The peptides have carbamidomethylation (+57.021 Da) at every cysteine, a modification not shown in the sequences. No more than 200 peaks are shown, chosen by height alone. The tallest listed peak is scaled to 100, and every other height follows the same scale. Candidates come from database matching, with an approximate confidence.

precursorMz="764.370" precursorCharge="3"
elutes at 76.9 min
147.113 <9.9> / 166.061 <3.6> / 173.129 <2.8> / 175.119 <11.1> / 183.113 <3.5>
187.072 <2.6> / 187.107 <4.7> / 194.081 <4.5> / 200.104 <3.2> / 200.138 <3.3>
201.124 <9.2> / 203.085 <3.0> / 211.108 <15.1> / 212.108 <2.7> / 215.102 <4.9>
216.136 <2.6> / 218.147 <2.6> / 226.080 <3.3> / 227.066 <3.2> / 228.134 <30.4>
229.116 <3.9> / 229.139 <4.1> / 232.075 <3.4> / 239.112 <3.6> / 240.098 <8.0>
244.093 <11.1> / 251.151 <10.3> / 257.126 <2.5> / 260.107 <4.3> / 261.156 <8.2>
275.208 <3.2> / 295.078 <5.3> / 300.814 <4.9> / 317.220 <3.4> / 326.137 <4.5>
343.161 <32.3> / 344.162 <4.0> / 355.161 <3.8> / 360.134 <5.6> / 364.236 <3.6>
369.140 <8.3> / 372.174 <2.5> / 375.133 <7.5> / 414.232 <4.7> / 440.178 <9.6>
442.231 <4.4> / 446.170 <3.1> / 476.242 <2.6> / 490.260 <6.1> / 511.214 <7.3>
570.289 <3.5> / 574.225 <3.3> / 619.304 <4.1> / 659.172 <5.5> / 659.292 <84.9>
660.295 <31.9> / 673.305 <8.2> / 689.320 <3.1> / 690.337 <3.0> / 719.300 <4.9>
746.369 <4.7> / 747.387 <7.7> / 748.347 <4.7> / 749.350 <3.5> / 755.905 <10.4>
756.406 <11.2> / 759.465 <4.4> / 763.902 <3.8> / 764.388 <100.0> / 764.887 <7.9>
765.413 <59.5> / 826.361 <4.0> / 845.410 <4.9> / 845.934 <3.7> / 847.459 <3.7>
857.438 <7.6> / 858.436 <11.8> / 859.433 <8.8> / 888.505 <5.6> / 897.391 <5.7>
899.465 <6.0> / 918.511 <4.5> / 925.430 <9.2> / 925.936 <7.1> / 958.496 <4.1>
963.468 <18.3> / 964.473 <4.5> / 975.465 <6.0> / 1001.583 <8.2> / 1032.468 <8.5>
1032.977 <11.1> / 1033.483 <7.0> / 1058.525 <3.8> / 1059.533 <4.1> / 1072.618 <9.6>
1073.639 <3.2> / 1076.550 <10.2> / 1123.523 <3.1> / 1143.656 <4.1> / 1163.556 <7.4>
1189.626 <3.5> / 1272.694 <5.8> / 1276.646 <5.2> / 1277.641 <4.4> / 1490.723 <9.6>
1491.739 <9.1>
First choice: VQDVCAQGEDILSKEETQNK
Confidence in the match: 99%
Bonds covered: 14 of 19; Protein: Spectrin alpha chain, erythrocytic 1 (Spta1, D4A678); Taxon: Rattus norvegicus; Precursor neutral mass: 2290.088 Da; Order not shown by the fragments: V1-Q2, G8-D10, S13-K14, T17-Q18
Fragment annotation: [(147.11, "y1"), (200.14, "a2"), (211.11, "b2-NH3"), (228.13, "b2"), (229.14, "b2 iso1"), (257.13, "internal-AQG"), (261.16, "y2"), (326.14, "b3-NH3"), (343.16, "b3"), (344.16, "b3 iso1"), (360.13, "internal-CAQ"), (375.13, "internal-DVC"), (414.23, "a4"), (442.23, "b4"), (446.17, "internal-DVCA"), (490.26, "y4"), (619.30, "y5"), (673.31, "b6"), (748.35, "y6"), (749.35, "y6 iso1"), (845.41, "y15++"), (858.44, "y7-H2O"), (859.43, "y7-H2O iso1"), (925.43, "y16++"), (925.94, "y16++ iso1"), (963.47, "y8"), (964.47, "y8 iso1"), (1032.47, "y18++"), (1032.98, "y18++ iso1"), (1033.48, "y18++ iso2"), (1058.53, "y9-H2O"), (1059.53, "y9-NH3"), (1076.55, "y9"), (1189.63, "y10"), (1490.72, "y13")]

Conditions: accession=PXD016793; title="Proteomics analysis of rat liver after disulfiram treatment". The biological material was derived from Rattus norvegicus. Conditions of this sample: strain: Sprague-Dawley; material: liver; treatment: disulfiram; dose: 100 mg/kg body weight; medium: standard diet; time: 12 weeks. Peptides were produced with trypsin as the protease. Precursors were fragmented using HCD; instrument: Q Exactive.